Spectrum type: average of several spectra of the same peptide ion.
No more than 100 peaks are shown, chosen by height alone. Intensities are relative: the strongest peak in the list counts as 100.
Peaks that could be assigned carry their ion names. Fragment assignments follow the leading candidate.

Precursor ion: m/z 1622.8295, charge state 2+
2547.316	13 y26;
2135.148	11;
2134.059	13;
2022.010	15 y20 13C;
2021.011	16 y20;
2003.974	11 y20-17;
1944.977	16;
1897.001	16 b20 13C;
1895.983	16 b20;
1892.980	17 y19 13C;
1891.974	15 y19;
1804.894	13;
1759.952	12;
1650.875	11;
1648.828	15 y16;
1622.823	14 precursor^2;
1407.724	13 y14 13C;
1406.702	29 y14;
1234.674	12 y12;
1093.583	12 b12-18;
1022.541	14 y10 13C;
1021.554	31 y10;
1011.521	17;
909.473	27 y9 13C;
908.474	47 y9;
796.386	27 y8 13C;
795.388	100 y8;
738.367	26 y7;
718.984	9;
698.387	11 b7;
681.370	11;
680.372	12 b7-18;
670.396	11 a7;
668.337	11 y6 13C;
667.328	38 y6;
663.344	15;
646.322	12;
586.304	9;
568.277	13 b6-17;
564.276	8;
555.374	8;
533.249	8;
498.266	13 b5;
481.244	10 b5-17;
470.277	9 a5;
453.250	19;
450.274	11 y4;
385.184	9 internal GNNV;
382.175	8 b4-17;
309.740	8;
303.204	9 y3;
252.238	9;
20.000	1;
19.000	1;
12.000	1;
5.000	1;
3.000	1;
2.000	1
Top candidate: LGNNVSIGAN[Deamidated]AVIESGVELGDNVIIGAGC[Carbamidomethyl]FVGK
Estimated probability: 99%
Also possible: none found
Monoisotopic mass: 3243.6445 Da
Matched intensity: 76%
Cleavages seen: 15 of 32
Protein match: UDP-3-O-(3-hydroxymyristoyl)glucosamine N-acyltransferase (lpxD, P21645)
Organism: Escherichia coli

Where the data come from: Sample organism: Escherichia coli. For these spectra the fragmentation method was HCD.